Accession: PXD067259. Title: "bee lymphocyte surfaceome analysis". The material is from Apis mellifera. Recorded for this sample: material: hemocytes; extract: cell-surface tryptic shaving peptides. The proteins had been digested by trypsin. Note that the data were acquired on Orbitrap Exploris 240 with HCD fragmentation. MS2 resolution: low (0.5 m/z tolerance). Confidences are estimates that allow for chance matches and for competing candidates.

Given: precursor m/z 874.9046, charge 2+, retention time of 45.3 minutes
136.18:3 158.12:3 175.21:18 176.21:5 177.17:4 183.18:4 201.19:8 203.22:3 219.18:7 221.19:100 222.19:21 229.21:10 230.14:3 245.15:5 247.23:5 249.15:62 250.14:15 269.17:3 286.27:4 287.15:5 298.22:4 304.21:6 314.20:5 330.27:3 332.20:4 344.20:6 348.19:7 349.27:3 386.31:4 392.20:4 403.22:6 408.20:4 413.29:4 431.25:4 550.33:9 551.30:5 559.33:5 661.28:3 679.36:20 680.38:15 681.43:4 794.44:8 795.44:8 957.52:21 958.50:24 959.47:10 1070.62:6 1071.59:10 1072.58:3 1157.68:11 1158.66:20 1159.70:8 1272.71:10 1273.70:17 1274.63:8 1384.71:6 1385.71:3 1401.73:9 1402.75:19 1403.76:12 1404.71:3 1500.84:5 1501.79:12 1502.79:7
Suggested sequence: TFVEDSIYDEFVER 99%
Theoretical neutral mass: 1747.7941 Da
Precursor mass error: +0.3 ppm
Protein match: Aldehyde dehydrogenase, mitochondrial (550687, A0A7M7R7A7)
Observed mass: 1747.795 Da
Order not shown by the fragments: T1-F2, S6-I7, D9-E10
Annotated peaks: 175.21 [y1] | 304.21 [y2] | 403.22 [y3] | 550.33 [y4] | 794.44 [y6] | 957.52 [y7] | 1157.68 [y9] | 1272.71 [y10] | 1401.73 [y11] | 1500.84 [y12] | 249.15 [b2] | 348.19 [b3] | 158.12 [y1-NH3] | 286.27 [y2-H2O] | 287.15 [y2-NH3] | 386.31 [y3-NH3] | 1384.71 [y11-NH3] | 330.27 [b3-H2O] | 661.28 [b6-H2O] | 221.19 [a2] | 679.36 [b6 or y5] | 136.18 [immonium Y] | 1385.71 [y11-NH3 13C]